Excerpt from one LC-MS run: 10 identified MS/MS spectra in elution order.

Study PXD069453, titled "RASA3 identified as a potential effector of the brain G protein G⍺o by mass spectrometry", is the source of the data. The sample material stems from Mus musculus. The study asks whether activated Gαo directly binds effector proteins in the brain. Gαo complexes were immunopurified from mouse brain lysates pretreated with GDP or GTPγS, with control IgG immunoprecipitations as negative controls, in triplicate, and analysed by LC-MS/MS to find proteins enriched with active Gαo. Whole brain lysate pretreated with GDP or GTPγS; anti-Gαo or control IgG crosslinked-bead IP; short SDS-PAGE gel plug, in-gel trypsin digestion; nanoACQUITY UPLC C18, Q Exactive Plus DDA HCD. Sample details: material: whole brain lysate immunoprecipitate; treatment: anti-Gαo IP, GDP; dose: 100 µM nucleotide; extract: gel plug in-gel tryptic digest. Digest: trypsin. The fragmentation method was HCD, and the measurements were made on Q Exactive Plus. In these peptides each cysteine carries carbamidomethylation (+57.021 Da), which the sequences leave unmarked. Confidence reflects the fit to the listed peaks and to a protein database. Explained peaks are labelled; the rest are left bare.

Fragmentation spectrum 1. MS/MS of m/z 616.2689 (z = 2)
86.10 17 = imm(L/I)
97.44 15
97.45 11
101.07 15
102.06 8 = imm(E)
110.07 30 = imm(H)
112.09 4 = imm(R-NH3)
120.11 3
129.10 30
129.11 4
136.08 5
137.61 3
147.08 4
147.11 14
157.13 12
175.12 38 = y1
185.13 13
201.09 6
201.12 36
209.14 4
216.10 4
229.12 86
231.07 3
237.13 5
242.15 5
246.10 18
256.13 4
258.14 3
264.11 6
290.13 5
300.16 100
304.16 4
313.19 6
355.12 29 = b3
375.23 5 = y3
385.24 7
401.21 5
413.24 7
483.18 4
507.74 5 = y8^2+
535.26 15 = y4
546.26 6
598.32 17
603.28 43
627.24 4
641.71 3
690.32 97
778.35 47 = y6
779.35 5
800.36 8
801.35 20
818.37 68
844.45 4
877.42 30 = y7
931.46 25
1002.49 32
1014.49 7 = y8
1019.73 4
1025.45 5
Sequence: GCHVNECLSR (99%)
Formula: C47H78N18O17S2
Apparently also in the isolation window: VEALQSGGGQER, 2+, precursor 615.81. Ions: b2 at 229.12; b3 at 300.16; y2 at 304.16; b4 at 413.24; y5 at 546.26; y6 at 603.28; y7 at 690.32; y8 at 818.37; y9 at 931.46; y10 at 1002.49

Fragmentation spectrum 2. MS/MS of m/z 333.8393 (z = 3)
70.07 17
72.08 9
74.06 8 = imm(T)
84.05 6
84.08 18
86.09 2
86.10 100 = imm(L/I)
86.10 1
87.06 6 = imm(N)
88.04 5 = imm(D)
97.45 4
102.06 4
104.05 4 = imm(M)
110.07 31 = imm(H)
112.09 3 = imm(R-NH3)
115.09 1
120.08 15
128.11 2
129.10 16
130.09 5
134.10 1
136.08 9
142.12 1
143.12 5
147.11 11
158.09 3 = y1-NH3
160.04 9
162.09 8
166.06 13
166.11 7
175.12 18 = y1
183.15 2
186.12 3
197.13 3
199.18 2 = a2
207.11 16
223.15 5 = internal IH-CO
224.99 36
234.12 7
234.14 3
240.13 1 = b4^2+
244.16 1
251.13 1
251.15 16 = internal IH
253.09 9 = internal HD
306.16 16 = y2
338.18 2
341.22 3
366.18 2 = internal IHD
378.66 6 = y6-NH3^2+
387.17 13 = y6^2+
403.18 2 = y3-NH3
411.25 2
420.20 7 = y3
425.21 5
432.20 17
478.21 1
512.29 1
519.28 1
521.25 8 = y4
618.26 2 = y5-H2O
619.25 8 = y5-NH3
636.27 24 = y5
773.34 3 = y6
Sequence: LIHDTNMR (99%)
Formula: C41H70N14O13S

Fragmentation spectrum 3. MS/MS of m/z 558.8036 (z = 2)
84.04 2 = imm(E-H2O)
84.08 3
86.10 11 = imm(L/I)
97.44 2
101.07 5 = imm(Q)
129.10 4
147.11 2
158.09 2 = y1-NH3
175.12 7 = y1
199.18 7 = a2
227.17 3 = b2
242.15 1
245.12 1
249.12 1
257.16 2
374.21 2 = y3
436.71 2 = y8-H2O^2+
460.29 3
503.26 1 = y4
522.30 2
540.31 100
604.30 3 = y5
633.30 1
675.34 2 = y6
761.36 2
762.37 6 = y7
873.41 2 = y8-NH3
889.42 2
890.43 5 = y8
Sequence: LLQSATEAQR (99%)
Formula: C46H81N15O17

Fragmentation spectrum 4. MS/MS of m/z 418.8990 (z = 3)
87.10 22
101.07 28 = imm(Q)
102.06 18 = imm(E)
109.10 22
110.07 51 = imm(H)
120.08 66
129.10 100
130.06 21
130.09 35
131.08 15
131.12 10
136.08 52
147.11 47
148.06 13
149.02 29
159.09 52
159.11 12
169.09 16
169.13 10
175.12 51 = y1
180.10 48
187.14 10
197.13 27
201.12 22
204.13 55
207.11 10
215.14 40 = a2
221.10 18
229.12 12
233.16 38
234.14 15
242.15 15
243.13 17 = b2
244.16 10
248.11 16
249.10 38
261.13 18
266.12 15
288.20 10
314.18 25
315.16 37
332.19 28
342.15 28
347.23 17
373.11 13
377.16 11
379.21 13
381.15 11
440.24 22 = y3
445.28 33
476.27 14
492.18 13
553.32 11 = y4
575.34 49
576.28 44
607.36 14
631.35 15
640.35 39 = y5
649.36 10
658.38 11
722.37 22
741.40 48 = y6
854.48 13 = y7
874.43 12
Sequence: IESALTSLHQR (99%)
Formula: C53H91N17O18

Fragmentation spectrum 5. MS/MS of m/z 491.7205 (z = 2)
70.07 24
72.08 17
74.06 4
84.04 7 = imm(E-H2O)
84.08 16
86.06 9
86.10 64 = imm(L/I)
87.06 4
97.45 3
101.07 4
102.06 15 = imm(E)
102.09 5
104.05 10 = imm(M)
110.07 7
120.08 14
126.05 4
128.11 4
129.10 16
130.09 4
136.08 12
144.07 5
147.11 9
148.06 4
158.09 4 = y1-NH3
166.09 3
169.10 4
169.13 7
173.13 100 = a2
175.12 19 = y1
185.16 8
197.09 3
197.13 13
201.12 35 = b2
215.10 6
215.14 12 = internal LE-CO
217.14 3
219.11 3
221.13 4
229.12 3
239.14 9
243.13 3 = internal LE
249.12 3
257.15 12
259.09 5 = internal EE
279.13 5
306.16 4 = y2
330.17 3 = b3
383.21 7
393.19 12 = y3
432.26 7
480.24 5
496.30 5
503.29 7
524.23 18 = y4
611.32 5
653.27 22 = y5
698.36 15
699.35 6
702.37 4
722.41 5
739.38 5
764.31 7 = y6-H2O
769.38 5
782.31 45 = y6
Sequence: SLEEMSMR (99%)
Formula: C38H67N11O15S2

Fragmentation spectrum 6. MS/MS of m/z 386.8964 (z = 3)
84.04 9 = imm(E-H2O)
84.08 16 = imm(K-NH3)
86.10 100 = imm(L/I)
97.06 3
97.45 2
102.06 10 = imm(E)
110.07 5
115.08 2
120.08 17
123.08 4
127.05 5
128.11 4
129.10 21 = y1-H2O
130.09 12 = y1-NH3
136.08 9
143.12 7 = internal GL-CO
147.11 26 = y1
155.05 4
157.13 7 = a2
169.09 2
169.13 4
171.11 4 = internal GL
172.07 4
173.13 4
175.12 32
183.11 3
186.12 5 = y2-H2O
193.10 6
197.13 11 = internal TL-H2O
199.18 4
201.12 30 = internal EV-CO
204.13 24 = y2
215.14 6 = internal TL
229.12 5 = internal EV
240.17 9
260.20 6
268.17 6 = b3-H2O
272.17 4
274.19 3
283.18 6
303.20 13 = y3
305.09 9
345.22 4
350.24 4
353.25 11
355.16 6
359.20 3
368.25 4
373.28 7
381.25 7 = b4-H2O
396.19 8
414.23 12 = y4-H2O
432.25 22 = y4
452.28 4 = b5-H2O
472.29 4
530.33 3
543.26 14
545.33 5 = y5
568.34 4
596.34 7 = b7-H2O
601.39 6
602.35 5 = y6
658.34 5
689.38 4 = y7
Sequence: IATLASGLEVGK (98%)
Formula: C51H91N13O17

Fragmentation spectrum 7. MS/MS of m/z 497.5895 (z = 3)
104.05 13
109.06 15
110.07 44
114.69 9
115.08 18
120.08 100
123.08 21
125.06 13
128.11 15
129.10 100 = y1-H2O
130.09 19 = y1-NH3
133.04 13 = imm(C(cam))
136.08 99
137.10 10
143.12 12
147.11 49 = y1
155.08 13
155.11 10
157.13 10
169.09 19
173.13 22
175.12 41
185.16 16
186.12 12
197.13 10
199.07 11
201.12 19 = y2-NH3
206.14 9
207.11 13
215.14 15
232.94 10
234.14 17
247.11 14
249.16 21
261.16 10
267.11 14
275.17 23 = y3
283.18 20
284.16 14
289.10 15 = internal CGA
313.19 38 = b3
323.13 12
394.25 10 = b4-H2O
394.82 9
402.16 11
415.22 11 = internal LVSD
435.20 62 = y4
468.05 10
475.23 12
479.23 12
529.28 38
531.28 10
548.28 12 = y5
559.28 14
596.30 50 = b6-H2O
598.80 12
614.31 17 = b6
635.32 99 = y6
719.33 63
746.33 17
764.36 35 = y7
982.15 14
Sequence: QALVSDLESICGAK (99%)
Formula: C62H107N17O23S

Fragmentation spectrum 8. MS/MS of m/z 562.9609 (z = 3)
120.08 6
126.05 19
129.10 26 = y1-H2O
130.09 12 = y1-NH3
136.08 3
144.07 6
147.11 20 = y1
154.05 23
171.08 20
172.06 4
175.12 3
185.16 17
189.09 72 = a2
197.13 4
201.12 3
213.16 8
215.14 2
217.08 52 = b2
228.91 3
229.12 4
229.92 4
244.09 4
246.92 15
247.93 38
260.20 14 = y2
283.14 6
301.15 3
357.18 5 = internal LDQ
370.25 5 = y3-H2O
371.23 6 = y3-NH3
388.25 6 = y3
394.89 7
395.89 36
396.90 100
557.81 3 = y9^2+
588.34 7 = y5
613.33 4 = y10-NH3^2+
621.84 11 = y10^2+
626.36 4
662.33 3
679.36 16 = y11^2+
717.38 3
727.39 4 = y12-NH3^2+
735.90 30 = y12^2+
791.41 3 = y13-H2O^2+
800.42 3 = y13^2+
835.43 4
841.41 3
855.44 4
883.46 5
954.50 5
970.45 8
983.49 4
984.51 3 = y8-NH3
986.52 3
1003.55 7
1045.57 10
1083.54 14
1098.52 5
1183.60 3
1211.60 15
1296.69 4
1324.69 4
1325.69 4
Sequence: SELDQLRQEAEQLK (99%)
Formula: C70H119N21O27

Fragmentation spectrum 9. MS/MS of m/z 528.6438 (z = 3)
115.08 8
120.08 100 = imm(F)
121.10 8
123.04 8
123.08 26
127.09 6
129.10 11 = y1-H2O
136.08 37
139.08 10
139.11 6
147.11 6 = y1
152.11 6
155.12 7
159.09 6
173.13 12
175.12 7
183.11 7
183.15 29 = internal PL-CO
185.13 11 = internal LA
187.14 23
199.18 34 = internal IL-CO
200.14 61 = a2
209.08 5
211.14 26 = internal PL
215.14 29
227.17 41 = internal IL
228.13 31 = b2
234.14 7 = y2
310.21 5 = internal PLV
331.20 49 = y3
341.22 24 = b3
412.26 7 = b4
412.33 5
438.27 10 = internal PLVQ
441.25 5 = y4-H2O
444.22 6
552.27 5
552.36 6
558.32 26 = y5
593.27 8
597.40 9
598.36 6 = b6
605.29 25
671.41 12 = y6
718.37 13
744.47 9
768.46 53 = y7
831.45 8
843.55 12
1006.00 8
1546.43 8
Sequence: NILAVSFAPLVQPSK (99%)
Formula: C74H122N18O20

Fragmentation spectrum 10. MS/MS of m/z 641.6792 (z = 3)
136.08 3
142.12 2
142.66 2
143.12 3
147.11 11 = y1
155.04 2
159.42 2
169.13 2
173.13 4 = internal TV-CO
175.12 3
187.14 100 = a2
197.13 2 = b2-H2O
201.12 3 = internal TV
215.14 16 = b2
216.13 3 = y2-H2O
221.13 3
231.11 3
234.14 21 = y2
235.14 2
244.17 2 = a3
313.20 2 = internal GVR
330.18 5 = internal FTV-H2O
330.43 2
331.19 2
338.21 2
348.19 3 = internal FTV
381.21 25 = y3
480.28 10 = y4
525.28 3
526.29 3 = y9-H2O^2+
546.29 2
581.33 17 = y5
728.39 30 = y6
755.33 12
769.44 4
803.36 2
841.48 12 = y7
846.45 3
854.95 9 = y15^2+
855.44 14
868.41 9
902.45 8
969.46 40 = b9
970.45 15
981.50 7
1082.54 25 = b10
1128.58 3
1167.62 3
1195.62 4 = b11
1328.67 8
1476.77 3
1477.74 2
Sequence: TLGVRPDDDLLFTVFSK (99%)
Formula: C88H139N21O27